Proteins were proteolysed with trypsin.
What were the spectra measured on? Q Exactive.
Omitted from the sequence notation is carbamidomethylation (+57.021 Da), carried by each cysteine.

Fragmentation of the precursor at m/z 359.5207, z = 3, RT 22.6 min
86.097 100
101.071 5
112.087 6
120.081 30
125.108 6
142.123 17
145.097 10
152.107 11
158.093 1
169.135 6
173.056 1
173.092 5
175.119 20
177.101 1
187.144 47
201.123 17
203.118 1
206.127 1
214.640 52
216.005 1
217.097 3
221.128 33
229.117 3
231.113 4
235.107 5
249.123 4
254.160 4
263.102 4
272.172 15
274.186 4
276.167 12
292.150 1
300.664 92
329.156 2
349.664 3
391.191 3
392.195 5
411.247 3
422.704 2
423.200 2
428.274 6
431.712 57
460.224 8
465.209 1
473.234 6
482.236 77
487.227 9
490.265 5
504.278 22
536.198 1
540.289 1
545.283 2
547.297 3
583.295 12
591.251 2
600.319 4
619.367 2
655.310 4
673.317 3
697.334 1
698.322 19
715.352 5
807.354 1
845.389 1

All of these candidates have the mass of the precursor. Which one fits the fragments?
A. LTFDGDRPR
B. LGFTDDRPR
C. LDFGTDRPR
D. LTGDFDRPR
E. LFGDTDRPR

Candidate A, LTFDGDRPR. Looking at matched b and y ions, we get 9 for A, 5 for B, 6 for C, 6 for D and 5 for E.

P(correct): 99%
Fragment ions: 175.119 y1; 272.172 y2; 428.274 y3; 214.640 y3++; 600.319 y5; 300.664 y5++; 715.352 y6; 431.712 y7++; 482.236 y8++; 158.093 y1-NH3; 254.160 y2-H2O; 411.247 y3-NH3; 206.127 y3-NH3++; 583.295 y5-NH3; 292.150 y5-NH3++; 697.334 y6-H2O; 698.322 y6-NH3; 349.664 y6-NH3++; 845.389 y7-NH3; 422.704 y7-H2O++; 423.200 y7-NH3++; 473.234 y8-H2O++; 187.144 a2; 173.056 int(DG); 221.128 int(TF-CO); 231.113 int(TF-H2O); 235.107 int(FD-CO); 249.123 int(TF); 263.102 int(FD); 329.156 int(GDR); 86.097 Imm-L/I; 112.087 Imm-R-NH3; 120.081 Imm-F